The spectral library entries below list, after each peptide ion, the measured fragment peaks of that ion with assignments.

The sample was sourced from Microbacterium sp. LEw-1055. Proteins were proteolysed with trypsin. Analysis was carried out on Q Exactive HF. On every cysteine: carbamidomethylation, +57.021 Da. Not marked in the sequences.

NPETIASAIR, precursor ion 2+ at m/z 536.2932
84.044 7 immonium E-H2O
86.097 61 immonium L/I
110.072 12
129.102 14
136.075 8
149.045 8
167.055 27
175.118 28 y1+
184.107 7 a2+
195.076 13 b2-NH3+
212.103 24 b2+
214.609 9
271.177 8 y2-NH3+
281.050 9
287.439 8
299.061 100
324.121 8 b3-NH3+
344.974 10
359.030 8
415.038 11
446.275 9 y4+
517.310 40 y5+
630.399 10 y6+
731.442 27 y7+
Reliability: very high